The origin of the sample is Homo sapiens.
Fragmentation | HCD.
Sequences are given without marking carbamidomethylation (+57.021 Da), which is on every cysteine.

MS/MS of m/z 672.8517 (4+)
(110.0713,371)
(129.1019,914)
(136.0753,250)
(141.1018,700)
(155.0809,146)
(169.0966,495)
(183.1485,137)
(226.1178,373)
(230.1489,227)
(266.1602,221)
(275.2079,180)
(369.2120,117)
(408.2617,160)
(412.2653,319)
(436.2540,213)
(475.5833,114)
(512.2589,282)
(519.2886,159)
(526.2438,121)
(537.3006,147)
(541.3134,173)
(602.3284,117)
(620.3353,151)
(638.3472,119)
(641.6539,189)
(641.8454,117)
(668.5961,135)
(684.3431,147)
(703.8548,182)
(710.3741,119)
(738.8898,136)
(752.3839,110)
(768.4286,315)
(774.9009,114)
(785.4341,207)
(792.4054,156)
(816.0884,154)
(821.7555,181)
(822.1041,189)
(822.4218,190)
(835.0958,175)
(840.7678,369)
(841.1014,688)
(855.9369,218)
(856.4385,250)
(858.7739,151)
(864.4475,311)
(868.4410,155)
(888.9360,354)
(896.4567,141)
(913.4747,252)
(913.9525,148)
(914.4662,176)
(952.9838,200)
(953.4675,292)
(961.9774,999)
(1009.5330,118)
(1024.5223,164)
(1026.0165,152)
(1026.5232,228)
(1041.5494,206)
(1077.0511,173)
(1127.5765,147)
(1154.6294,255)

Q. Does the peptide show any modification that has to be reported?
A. No, none to report.

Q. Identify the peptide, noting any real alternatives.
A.
- PAGPLTTKPDYAGHQLQQIMEHKK | 0.99

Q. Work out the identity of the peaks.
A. 110.0713: imm(H) | 129.1019: y1-H2O | 136.0753: imm(Y) | 141.1018: a2 | 155.0809: internal GP | 169.0966: b2 | 226.1178: b3 | 230.1489: internal TK | 266.1602: internal HK | 275.2079: y2 | 369.2120: internal GPLT | 408.2617: a5 | 412.2653: y3 | 436.2540: b5 | 512.2589: b15³⁺ | 519.2886: b6-H2O | 526.2438: internal MEHK | 537.3006: b6 | 541.3134: y4 | 620.3353: b7-H2O | 638.3472: b7 | 641.6539: y16³⁺ | 641.8454: y10²⁺ | 668.5961: parent-NH3⁴⁺ | 684.3431: y17³⁺ | 703.8548: b14²⁺ | 710.3741: y11²⁺ | 738.8898: y12²⁺ | 785.4341: y6 | 821.7555: y21³⁺ | 840.7678: y22³⁺ | 841.1014: y22³⁺ 13C | 855.9369: y14²⁺ | 856.4385: y14²⁺ 13C | 864.4475: y23³⁺ | 896.4567: y7-NH3 | 952.9838: y16-H2O²⁺ | 953.4675: y16-NH3²⁺ | 961.9774: y16²⁺ | 1024.5223: y8-NH3 | 1026.0165: y17²⁺ | 1026.5232: y17²⁺ 13C | 1041.5494: y8 | 1154.6294: y9

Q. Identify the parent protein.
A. Snurportin-1 (SNUPN, O95149), residues 291 to 314.

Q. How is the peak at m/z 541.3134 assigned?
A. Peak m/z 541.3134 -> y4: the last 4 residues (EHKK), charge 1+.

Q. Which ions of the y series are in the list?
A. y2, y3, y4, y6, y8, y9, y10, y11, y12, y14, y16, y17, y21, y22 and y23.

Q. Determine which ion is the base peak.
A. The peak at m/z 961.9774 belongs to y16²⁺, i.e. the last 16 residues (PDYAGHQLQQIMEHKK), charge 2+.